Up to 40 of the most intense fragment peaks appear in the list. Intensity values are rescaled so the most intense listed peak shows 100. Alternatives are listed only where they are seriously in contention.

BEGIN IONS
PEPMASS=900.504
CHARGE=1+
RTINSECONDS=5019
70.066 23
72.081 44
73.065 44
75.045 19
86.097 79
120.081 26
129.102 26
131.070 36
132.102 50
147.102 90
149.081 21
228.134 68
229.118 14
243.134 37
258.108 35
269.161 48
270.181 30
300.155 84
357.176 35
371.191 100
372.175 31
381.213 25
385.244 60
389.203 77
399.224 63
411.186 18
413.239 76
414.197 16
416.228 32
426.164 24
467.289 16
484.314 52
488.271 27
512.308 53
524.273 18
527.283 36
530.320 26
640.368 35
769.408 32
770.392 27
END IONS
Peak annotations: 132.10 is y1 +L, 389.20 is y3 +QE, 488.27 is y4 +V, 243.13 is b2 +LE, 300.16 is b3 +G, 413.24 is b4 +L, 512.31 is b5 +V, 640.37 is b6 +Q, 769.41 is b7 +E, 371.19 is y3-H2O, 770.39 is y7-NH3, 385.24 is a4, 484.31 is a5, 270.18 is GLV internal, 357.18 is VQE internal, 399.22 is EGLV internal, 72.08 is immonium V, 86.10 is immonium L/I
Candidates:
1. LEGLVQEL, 75%
2. VEAVLQEL, 25%
More than one peptide fits the precursor and some of the fragments.

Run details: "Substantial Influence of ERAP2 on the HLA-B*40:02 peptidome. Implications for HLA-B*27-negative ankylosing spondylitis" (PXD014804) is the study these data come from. Source species: Homo sapiens. Sample details: strain: HMy2.C1R transfected with HLA-B*40:02; material: B lymphoblastoid cells; extract: HLA class I-bound peptides (W6/32 immunoaffinity, acid elution). The experiment did not involve protease digestion of the sample. Which instrument and fragmentation? Q Exactive and HCD.